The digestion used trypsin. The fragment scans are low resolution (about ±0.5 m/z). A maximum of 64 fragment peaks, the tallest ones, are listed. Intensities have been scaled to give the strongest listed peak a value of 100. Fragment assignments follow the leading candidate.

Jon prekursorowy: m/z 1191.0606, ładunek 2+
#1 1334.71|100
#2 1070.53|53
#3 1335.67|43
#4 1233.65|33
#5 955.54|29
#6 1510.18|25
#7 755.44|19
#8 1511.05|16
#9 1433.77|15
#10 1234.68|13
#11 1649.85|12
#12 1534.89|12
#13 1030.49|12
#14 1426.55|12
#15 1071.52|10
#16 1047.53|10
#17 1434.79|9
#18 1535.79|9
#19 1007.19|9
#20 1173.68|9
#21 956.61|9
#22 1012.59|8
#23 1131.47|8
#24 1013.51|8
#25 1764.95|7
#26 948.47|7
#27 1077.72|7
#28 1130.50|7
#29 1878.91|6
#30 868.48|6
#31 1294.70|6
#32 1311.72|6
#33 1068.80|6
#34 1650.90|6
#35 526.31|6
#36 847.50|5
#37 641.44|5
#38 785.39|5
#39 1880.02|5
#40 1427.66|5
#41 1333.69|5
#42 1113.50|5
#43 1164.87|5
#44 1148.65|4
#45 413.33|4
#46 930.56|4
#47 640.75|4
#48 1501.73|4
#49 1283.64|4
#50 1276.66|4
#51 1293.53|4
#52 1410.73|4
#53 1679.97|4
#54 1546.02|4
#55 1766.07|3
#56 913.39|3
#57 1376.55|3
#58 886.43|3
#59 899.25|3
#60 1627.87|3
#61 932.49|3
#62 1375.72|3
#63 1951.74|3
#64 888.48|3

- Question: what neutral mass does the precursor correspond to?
  That works out to 2380.107 Da: (m/z − 1.00728) × 2.

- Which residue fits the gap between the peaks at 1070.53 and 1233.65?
  For a gap of 163.12, the match is tyrosine (Y), with residue mass 163.06.

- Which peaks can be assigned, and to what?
  y3 413.33
y4 526.31
y5 641.44
y6 755.44
y7 868.48
y8 955.54
y9 1070.53
y10 1233.65
y11 1334.71
y12 1433.77
y13 1534.89
y14 1649.85
y15 1764.95
y16 1878.91
y18++ 1077.72
b7 847.50
b8 948.47
b9 1047.53
b10 1148.65
b11 1311.72
b12 1426.55
b8-H2O 930.56
b9-NH3 1030.49
b10-H2O 1130.50
b10-NH3 1131.47
b11-H2O 1293.53
b11-NH3 1294.70
a11 1283.64
y8 iso1 956.61
y9 iso1 1071.52
y10 iso1 1234.68
y11 iso1 1335.67
b12 iso1 1427.66
y12 iso1 1434.79
y13 iso1 1535.79
y14 iso1 1650.90
y15 iso1 1766.07
y16 iso1 1880.02

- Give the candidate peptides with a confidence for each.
  LNQFNDDTVTYDSLNDLLDR[Label:13C(6)15N(4)]
Assignment confidence: 99%
Lower-ranked matches: none

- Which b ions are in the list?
  b7, b8, b9, b10, b11 and b12.

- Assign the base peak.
  The peak at m/z 1334.71 is y11: the last 11 residues (TYDSLNDLLDR), charge 1+.